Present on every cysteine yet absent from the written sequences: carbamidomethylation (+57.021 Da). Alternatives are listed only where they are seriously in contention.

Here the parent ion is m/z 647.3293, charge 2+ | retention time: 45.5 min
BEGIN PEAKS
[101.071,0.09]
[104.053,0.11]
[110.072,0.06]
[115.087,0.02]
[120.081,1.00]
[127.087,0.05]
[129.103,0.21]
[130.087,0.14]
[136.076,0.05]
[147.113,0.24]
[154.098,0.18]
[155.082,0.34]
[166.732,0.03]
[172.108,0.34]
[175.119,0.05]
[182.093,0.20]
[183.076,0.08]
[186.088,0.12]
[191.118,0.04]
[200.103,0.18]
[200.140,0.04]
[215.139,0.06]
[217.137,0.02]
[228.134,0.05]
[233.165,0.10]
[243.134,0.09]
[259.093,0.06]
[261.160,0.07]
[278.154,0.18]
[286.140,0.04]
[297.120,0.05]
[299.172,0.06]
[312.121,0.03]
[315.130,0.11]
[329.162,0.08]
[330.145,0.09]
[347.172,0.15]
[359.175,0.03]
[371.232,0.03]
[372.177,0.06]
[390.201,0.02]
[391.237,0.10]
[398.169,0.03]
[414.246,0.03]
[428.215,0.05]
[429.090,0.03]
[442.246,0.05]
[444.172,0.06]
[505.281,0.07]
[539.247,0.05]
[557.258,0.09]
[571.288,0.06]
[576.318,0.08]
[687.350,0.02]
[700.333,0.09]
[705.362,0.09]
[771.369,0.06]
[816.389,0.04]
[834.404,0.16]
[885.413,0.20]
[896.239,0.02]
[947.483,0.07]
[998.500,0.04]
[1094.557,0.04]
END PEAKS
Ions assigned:
m/z 120.081: imm F
m/z 172.108: a2
m/z 147.113: y1
m/z 129.103: y1-H2O
m/z 885.413: b8-H2O
m/z 182.093: b2-H2O
m/z 278.154: y2
m/z 200.103: b2
m/z 834.404: y7
m/z 347.172: b3
m/z 130.087: y1-NH3
m/z 186.088: internal-AN
m/z 315.130: internal-EAN
m/z 104.053: imm M
m/z 233.165: internal-FL-CO
m/z 391.237: y3
m/z 700.333: b6-H2O
m/z 101.071: a1
m/z 243.134: internal-LE
m/z 705.362: y6
m/z 330.145: b3-NH3
m/z 329.162: b3-H2O
m/z 576.318: y5
m/z 183.076: b2-NH3
m/z 261.160: internal-FL
m/z 505.281: y4
m/z 947.483: y8
m/z 259.093: internal-EE
m/z 571.288: b5-H2O
m/z 299.172: internal-ANL
m/z 215.139: internal-LE-CO
m/z 372.177: internal-LEE
m/z 444.172: internal-EEAN
m/z 771.369: b7-H2O
m/z 428.215: internal-EANL
m/z 228.134: internal-NL
m/z 442.246: b4-H2O
m/z 297.120: internal-EAN-H2O
m/z 998.500: b9-H2O
m/z 200.140: internal-NL-CO
m/z 1094.557: y9
m/z 816.389: y7-H2O
m/z 359.175: internal-NLM
m/z 390.201: internal-FLE
m/z 687.350: y6-H2O
Peptide candidates:
1. QAFLEEANLMK: almost certain, 99%
PTMs: none
Intensity explained: 82%
Precursor neutral mass: 1292.644 Da
Residues the ladder does not order: Q1-A2

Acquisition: Organism: Homo sapiens. Recorded for this sample: clinical group: histologically normal; time: adult; material: monocytes; extract: basic reversed-phase peptide fractionation; method: basic reversed-phase fractionation, LTQ Orbitrap Velos; fraction: 06. Spectra were acquired by HCD fragmentation.